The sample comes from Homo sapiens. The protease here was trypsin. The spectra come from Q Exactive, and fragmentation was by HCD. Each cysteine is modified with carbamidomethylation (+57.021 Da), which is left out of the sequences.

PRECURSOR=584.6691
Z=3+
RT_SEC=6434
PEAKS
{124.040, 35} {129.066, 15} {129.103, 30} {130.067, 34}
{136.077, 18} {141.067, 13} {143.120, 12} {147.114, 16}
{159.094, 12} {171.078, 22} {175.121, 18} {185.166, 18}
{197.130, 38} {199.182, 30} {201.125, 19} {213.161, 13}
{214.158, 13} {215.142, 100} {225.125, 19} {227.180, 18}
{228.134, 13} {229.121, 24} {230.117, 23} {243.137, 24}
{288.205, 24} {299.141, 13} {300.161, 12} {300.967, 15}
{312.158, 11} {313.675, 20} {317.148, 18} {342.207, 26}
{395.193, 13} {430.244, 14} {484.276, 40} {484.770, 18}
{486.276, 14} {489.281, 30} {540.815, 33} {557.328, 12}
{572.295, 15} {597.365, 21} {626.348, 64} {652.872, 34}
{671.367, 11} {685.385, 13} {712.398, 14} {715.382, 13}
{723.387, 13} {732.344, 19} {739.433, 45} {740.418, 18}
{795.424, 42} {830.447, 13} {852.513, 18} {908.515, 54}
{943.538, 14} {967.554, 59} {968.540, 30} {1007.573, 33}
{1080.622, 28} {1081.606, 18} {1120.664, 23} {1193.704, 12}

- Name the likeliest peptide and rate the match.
    ELSTQLIDIIHTAAAR, 0.99

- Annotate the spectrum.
  215.14 [a2], 626.35 [y6], 967.55 [y9], 739.43 [y7], 484.28 [y9 2+], 652.87 [y12-NH3 2+], 540.82 [y10 2+], 489.28 [y5], 1080.62 [y10], 342.21 [int. LID], 243.14 [b2], 597.37 [y11 2+], 313.68 [y6 2+], 225.13 [b2-H2O], 175.12 [y1], 317.15 [int. STQ], 852.51 [y8], 299.14 [int. STQ-H2O], 1193.70 [y11], 312.16 [b3-H2O]